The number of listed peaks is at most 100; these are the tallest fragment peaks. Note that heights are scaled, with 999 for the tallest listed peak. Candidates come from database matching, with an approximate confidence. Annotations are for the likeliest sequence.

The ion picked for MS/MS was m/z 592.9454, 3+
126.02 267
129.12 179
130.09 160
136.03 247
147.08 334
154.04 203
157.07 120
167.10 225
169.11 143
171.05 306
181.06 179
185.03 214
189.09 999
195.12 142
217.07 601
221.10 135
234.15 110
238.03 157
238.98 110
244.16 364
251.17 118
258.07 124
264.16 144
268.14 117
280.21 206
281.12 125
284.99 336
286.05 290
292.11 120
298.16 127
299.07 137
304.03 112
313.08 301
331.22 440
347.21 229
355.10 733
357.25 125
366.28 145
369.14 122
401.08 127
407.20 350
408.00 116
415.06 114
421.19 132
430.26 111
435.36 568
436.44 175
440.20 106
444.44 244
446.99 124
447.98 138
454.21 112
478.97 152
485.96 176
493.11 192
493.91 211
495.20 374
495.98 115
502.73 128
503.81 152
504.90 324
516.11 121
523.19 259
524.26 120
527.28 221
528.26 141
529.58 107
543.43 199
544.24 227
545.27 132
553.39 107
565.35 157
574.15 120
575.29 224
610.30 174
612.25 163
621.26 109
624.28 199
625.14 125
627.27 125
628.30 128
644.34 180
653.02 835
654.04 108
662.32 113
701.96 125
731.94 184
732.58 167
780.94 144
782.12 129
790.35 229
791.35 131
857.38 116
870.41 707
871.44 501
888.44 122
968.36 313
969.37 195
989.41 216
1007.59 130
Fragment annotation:
129.12 → y1-H2O
136.03 → Imm-Y
147.08 → y1
189.09 → a2
217.07 → b2
244.16 → y2
304.03 → b3
407.20 → y10+++
454.21 → b5-H2O or b9++
524.26 → y4
553.39 → y9++
621.26 → y5
627.27 → b12++
644.34 → a7 or y11-H2O++
653.02 → y12-H3PO4++ or y11++
701.96 → y12++
780.94 → y14++
888.44 → b9-H2O
968.36 → y8
969.37 → y8 isotope
Proposed peptide: SESAPSLHPYSPLS[Phospho]PK - 70% or SESAPSLHPYS[Phospho]PLSPK - 25%
From protein: RelA-associated inhibitor (Ppp1r13l, Q5I1X5)
Residues: 100-115
Observed mass: 1775.814 Da

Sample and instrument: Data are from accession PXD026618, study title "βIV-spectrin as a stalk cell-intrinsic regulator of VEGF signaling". Sampled organism(s): Mus musculus. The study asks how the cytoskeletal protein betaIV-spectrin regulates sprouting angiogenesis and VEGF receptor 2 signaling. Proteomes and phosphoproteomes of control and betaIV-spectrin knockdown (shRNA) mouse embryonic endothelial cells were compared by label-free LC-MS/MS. The spectra were recorded on Orbitrap Fusion Lumos. Expect fragment mass errors of up to 0.5 m/z.